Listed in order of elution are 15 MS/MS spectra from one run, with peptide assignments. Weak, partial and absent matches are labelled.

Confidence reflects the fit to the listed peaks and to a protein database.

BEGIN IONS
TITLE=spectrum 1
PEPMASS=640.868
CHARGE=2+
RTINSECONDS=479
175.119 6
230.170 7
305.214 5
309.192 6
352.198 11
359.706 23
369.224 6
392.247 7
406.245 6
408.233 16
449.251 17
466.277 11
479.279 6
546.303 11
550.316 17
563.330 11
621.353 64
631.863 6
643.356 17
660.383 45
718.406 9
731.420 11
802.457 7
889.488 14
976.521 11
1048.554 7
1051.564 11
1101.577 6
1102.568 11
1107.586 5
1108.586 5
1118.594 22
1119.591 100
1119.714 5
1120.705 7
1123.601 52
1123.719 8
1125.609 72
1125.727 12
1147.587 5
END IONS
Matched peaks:
175.12,y1+
305.21,intact tag
352.20,y3-NH3+
369.22,y3+
392.25,b1+
449.25,y4-NH3+
466.28,y4+
479.28,b2+
546.30,y5-NH3+
550.32,b3+
563.33,y5+
621.35,b4+
631.86,precursor-H2O++
643.36,y6-NH3+
660.38,y6+
718.41,b5+
731.42,y7+
802.46,y8+
889.49,y9+
First choice: [TMTpro]-SSAAPPPPPR
Chance of being right: 99%
Formula: C51[13C]7H94N14[15N]2O16; Theoretical neutral mass: 1279.7209 Da; Matched intensity: 41%; Protein match: Actin-binding protein (ABP1, P15891)

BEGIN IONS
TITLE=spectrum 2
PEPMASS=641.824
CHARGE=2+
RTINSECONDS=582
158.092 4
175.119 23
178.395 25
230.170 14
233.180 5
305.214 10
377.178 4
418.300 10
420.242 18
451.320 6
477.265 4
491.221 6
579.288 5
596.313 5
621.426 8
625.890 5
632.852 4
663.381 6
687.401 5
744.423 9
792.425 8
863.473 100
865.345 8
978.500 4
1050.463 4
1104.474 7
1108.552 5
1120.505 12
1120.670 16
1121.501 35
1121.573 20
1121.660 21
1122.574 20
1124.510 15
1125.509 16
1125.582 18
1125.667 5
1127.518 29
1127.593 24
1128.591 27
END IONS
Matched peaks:
158.09,y1-NH3+
175.12,y1+
305.21,intact tag
377.18,y3+
418.30,b1+
491.22,y4+
663.38,b3+
792.43,b4+
865.35,y7+
First choice: [TMTpro]-LMNENSDR
Chance of being right: 90%
Formula: C45[13C]7H88N14[15N]2O19S; Theoretical neutral mass: 1281.6308 Da; Matched intensity: 14%; Protein match: UBP3-associated protein BRE5 (BRE5, P53741)

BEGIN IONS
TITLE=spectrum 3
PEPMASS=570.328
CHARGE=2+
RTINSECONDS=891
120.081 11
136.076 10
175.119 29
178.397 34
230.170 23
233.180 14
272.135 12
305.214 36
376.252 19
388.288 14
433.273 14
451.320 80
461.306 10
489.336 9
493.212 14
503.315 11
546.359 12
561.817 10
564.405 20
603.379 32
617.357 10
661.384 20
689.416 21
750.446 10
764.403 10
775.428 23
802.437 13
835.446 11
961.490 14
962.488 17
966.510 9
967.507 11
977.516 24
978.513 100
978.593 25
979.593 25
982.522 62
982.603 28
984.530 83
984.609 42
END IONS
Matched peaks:
120.08,imm. F
175.12,y1+
272.14,y2-NH3+
305.21,intact tag
376.25,b1+
489.34,b2+
561.82,precursor-NH3++
603.38,b3+
750.45,b4+
764.40,y6+
First choice: [TMTpro]-ALNFTNR
Chance of being right: 90%
Formula: C44[13C]7H83N13[15N]2O14; Theoretical neutral mass: 1138.6419 Da; Matched intensity: 18%; Protein match: Shuttling pre-60S factor ECM1 (ECM1, P39715)

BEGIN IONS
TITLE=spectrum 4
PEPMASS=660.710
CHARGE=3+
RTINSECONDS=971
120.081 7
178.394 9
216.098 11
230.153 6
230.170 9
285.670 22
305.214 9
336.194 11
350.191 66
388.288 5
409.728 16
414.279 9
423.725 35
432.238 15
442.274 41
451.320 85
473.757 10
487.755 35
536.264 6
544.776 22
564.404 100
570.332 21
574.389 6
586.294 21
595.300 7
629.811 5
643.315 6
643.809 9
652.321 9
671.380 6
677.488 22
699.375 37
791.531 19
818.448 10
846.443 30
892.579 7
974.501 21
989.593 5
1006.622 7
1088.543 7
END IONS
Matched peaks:
120.08,imm. F
216.10,NT internal
285.67,b2++
305.21,intact tag
350.19,b3++
414.28,a1+
423.73,b4++
442.27,b1+
451.32,y1+
487.76,b5++
536.26,b6-NH3++
544.78,b6++
564.40,y2+
570.33,b2+
586.29,b7-H2O++
595.30,b7++
643.32,b8-H2O++
643.81,b8-NH3++
652.32,b8++
671.38,a3+
677.49,y3+
699.38,b3+
791.53,y4+
818.45,a4+
846.44,b4+
892.58,y5+
974.50,b5+
989.59,y6-NH3+
1006.62,y6+
1088.54,b6+
First choice: [TMTpro]-HQEFQNTNIIK[TMTpro]
Chance of being right: 99%
Formula: C76[13C]14H144N20[15N]4O25; Theoretical neutral mass: 1979.1086 Da; Matched intensity: 88%; Protein match: Golgi apparatus membrane protein TVP18 (TVP18, Q04767)

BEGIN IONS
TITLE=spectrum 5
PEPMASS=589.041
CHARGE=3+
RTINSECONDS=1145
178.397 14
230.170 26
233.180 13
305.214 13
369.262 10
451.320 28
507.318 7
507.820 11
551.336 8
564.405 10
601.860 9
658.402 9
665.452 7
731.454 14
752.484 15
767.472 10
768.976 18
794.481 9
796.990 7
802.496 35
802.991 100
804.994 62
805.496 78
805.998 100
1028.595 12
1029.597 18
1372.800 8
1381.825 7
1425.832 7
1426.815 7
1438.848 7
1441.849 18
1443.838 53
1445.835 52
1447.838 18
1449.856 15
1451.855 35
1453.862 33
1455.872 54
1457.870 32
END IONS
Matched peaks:
305.21,intact tag
369.26,b1++
451.32,y1+
507.32,b3++
564.41,y2+
665.45,y3+
752.48,y4+
1028.60,y6+
First choice: [TMTpro]-K[TMTpro]FESTLK[TMTpro]
Chance of being right: 90%
Formula: C63[13C]21H140N12[15N]6O21; Theoretical neutral mass: 1764.0967 Da; Matched intensity: 10%; Protein match: Polyol phosphate phosphatase PYP1 (PYP1, P53981)

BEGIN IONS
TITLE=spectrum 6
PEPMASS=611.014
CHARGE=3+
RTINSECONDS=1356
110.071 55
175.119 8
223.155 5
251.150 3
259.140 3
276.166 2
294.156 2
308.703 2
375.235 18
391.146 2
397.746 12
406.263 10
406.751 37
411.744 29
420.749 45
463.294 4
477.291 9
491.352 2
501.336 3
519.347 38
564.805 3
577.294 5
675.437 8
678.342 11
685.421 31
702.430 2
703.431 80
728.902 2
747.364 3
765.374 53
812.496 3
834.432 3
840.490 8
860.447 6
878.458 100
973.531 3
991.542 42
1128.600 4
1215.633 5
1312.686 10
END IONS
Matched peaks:
110.07,imm. H
175.12,y1+
223.16,HI-CO internal
251.15,HI internal
411.74,b5-H2O++
420.75,b5++
477.29,b6++
491.35,a2+
501.34,b2-H2O+
519.35,b2+
564.81,y9++
675.44,a4+
685.42,b4-H2O+
703.43,b4+
812.50,a5+
840.49,b5+
860.45,y7-H2O+
878.46,y7+
973.53,y8-H2O+
991.54,y8+
1128.60,y9+
1312.69,y11+
First choice: [TMTpro]-ITSPHIQFSRGQR
Chance of being right: 80%
Runners-up: [TMTpro]-ITPSHIQFSRGQR (10%)

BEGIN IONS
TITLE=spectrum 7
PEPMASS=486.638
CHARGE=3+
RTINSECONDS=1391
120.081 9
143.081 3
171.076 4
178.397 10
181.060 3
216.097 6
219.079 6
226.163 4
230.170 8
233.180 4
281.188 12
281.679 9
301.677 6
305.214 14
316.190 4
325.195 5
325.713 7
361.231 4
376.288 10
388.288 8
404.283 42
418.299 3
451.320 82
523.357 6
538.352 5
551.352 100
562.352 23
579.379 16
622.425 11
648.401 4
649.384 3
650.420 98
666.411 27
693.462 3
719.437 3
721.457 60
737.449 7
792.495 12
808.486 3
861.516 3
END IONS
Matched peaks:
120.08,imm. F
143.08,AA internal
216.10,SQ internal
226.16,y1++
281.68,y2-NH3++
305.21,intact tag
325.20,y3-NH3++
376.29,a1+
404.28,b1+
451.32,y1+
523.36,a2+
551.35,b2+
562.35,y2-NH3+
579.38,y2+
622.43,a3+
648.40,y3-H2O+
649.38,y3-NH3+
650.42,b3+
666.41,y3+
693.46,a4+
719.44,y4-H2O+
721.46,b4+
737.45,y4+
792.50,b5+
808.49,y5+
861.52,b6-H2O+
First choice: [TMTpro]-VFVAASQK[TMTpro]
Chance of being right: 99%
Formula: C55[13C]14H114N12[15N]4O17; Theoretical neutral mass: 1456.8899 Da; Matched intensity: 87%; Protein match: Eukaryotic translation initiation factor 3 subunit A (RPG1, P38249)

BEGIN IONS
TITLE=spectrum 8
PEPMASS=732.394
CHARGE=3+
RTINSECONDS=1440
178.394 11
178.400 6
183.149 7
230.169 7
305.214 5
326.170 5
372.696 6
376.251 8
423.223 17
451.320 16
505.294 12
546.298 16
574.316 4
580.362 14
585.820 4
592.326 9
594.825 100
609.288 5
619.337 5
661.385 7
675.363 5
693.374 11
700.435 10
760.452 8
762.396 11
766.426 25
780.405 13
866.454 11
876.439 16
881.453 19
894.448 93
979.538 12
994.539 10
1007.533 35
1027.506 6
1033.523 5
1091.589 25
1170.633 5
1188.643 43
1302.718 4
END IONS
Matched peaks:
305.21,intact tag
326.17,PLD internal
376.25,b1+
423.22,PPLD internal
451.32,y1+
505.29,b2+
546.30,y7++
574.32,b3-H2O+
580.36,y2+
585.82,y8-H2O++
592.33,b3+
594.83,y8++
609.29,PPLDGE internal
675.36,b4-H2O+
693.37,b4+
762.40,b5-H2O+
766.43,y4+
780.41,b5+
866.45,a6+
876.44,b6-H2O+
881.45,y5+
894.45,b6+
979.54,a7+
994.54,y6+
1007.53,b7+
1091.59,y7+
1170.63,y8-H2O+
1188.64,y8+
First choice: [TMTpro]-AESTSNIPPLDGEEK[TMTpro]
Chance of being right: 99%
Formula: C82[13C]14H157N19[15N]4O34; Theoretical neutral mass: 2194.1614 Da; Matched intensity: 87%; Protein match: Transcription elongation factor SPT5 (SPT5, P27692)

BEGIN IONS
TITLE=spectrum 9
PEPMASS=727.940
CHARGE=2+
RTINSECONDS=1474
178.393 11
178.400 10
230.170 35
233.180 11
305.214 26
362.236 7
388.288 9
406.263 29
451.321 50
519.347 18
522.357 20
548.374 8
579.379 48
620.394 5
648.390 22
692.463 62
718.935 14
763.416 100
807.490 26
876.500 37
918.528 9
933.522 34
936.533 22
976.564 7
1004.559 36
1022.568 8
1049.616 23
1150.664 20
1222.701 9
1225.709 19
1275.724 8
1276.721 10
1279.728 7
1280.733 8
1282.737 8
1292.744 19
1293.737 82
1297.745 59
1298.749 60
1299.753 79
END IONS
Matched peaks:
305.21,intact tag
406.26,b1+
451.32,y1+
519.35,b2+
522.36,y2+
579.38,y3+
620.39,a3+
648.39,b3+
692.46,y4+
718.94,precursor-H2O++
763.42,b4+
807.49,y5+
876.50,b5+
918.53,y6-H2O+
933.52,b6+
936.53,y6+
976.56,a7+
1004.56,b7+
1049.62,y7+
First choice: [TMTpro]-TLEDLGAK[TMTpro]
Chance of being right: 99%
Formula: C52[13C]14H113N11[15N]4O20; Theoretical neutral mass: 1453.8637 Da; Matched intensity: 55%; Protein match: Large ribosomal subunit protein bL12m (MNP1, P53163)

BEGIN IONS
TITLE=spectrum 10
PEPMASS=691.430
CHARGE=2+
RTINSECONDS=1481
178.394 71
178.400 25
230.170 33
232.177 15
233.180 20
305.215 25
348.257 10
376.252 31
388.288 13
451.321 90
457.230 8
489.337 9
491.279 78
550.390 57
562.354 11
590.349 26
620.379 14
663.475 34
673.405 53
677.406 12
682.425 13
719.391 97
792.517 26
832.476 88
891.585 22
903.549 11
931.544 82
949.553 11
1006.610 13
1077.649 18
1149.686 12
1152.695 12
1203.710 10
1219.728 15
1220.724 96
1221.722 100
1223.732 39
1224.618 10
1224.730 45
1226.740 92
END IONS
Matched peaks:
305.22,intact tag
348.26,a1+
376.25,b1+
451.32,y1+
457.23,DVEL internal
491.28,b2+
550.39,y2+
562.35,a3+
590.35,b3+
663.48,y3+
682.43,precursor-H2O++
719.39,b4+
792.52,y4+
832.48,b5+
891.59,y5+
903.55,a6+
931.54,b6+
1006.61,y6+
First choice: [TMTpro]-ADVELVK[TMTpro]
Chance of being right: 99%
Formula: C50[13C]14H110N10[15N]4O18; Theoretical neutral mass: 1380.8474 Da; Matched intensity: 50%; Protein match: Threonine synthase (THR4, P16120)

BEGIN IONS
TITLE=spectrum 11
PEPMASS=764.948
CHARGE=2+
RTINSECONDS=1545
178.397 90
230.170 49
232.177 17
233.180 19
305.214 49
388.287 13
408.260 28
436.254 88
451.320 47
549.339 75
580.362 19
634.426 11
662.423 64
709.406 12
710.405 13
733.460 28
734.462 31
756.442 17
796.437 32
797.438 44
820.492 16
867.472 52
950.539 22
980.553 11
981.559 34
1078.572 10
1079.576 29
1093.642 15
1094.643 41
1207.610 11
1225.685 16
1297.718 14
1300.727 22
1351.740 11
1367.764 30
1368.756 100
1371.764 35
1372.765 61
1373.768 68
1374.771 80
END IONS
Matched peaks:
305.21,intact tag
408.26,a1+
436.25,b1+
451.32,y1+
549.34,b2+
580.36,y2+
634.43,a3+
662.42,b3+
709.41,y3+
733.46,b4+
756.44,precursor-NH3++
796.44,y4+
820.49,b5+
867.47,y5+
980.55,y6+
1078.57,b7+
1093.64,y7+
First choice: [TMTpro]-MLIASEEK[TMTpro]
Chance of being right: 99%
Formula: C55[13C]14H119N11[15N]4O20S; Theoretical neutral mass: 1527.8828 Da; Matched intensity: 40%; Protein match: Nucleoporin NUP116/NSP116 (NUP116, Q02630)

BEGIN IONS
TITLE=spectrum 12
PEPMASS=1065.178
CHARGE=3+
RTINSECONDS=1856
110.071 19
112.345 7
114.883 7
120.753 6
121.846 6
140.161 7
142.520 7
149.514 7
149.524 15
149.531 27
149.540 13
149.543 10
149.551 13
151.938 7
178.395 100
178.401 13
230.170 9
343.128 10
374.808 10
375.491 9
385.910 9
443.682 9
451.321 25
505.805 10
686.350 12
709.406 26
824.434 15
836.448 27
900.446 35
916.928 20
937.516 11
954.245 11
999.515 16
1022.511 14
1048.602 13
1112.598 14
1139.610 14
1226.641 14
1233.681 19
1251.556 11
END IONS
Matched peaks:
110.07,imm. H
451.32,y1+
686.35,b3+
709.41,y3+
824.43,y4+
836.45,b5-CH4SO+
900.45,b5+
937.52,y5+
999.52,b6+
1048.60,b7-CH4SO+
1112.60,b7+
1139.61,y7+
1226.64,b8+
1233.68,b9-CH4SO+
First choice: [TMTpro]-M[Oxidation]AYVDVINAHM[Oxidation]GADDDTTLDEEK[TMTpro]
Chance of being right: 90%
Formula: C122[13C]14H215N29[15N]4O50S2; Theoretical neutral mass: 3192.5088 Da; Matched intensity: 41%; Protein match: Outer spore wall assembly protein SHE10 (SHE10, P53075)

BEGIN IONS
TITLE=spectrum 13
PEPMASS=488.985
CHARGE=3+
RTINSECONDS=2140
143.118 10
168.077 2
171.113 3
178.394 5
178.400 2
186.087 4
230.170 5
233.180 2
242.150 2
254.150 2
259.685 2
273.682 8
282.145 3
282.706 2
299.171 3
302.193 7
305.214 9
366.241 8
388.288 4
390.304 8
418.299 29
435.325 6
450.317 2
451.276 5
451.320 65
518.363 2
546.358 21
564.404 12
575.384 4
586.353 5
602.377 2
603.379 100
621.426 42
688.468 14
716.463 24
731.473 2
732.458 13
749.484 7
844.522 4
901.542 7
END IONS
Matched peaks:
143.12,GL-CO internal
171.11,GL internal
186.09,QG internal
242.15,LQ internal
282.71,y2++
299.17,QGL internal
305.21,intact tag
390.30,a1+
418.30,b1+
451.32,y1+
518.36,a2+
546.36,b2+
564.40,y2+
575.38,a3+
586.35,b3-NH3+
603.38,b3+
621.43,y3+
688.47,a4+
716.46,b4+
731.47,y4-H2O+
732.46,y4-NH3+
749.48,y4+
844.52,b5+
901.54,b6+
First choice: [TMTpro]-LQGLQGLK[TMTpro]
Chance of being right: 99%
Formula: C54[13C]14H119N13[15N]4O17; Theoretical neutral mass: 1463.9321 Da; Matched intensity: 86%; Protein match: Uncharacterized hydrolase YOR131C (YOR131C, Q12486)

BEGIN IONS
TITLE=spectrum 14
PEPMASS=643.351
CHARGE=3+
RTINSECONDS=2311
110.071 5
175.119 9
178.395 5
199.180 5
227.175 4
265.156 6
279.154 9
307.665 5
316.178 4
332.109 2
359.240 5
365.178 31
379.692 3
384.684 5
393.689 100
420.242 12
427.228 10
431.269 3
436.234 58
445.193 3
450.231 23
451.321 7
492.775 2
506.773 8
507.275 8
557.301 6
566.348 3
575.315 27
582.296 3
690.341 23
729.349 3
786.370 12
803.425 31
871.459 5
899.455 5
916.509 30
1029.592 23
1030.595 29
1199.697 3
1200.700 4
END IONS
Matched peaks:
110.07,imm. H
175.12,y1+
199.18,IL-CO internal
227.18,IL internal
279.15,b2++
307.67,b3++
332.11,DSE internal
359.24,y3+
365.18,b4++
384.68,b5-H2O++
393.69,b5++
420.24,b1+
445.19,IDSE internal
450.23,b6++
506.77,b7++
507.28,b7++ iso1
557.30,b2+
575.32,y5+
690.34,y6+
729.35,b4+
786.37,b5+
803.43,y7+
871.46,a6+
899.46,b6+
916.51,y8+
1029.59,y9+
1030.60,y9+ iso1
1199.70,y11+
First choice: [TMTpro]-DHGDGILLIDSEIAR
Chance of being right: 99%
Formula: C77[13C]7H139N21[15N]2O28; Theoretical neutral mass: 1927.0335 Da; Matched intensity: 80%; Protein match: 26S proteasome regulatory subunit RPN9 (RPN9, Q04062)

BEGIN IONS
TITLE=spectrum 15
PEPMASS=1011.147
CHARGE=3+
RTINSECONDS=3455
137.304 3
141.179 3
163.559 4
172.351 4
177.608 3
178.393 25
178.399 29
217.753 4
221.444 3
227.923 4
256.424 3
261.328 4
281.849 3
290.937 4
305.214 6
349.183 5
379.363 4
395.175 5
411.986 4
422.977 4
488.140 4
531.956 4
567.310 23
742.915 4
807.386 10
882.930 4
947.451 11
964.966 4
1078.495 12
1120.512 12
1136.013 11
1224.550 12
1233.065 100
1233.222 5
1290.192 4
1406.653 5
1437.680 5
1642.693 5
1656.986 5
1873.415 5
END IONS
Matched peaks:
305.21,intact tag
349.18,y3+
567.31,b2+
807.39,y7+
882.93,y15++
947.45,y16++
1078.50,y18++
1120.51,y10+
1136.01,y19++
1224.55,y21-NH3++
1233.07,y21++
1406.65,y12-NH3+
First choice: [TMTpro]-FDPPDFDENNLFRPTDEISESSR
Chance of being right: 90%
Formula: C126[13C]7H196N32[15N]2O47; Theoretical neutral mass: 3030.4168 Da; Matched intensity: 57%; Protein match: DNA repair and recombination protein RAD52 (RAD52, P06778)

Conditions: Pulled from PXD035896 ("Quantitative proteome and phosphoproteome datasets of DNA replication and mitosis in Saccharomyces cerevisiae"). The sample analysed here came from Saccharomyces cerevisiae. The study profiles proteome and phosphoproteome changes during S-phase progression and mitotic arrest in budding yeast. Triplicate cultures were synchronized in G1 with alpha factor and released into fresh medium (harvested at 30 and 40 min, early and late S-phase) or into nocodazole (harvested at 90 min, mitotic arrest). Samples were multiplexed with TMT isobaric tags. Experimental condition: strain: W303; material: cells; genotype: wild type; medium: YEPD (yeast extract, peptone, glucose); method: TMT isobaric labelling. Cleavage enzyme: trypsin. Frag. method: HCD.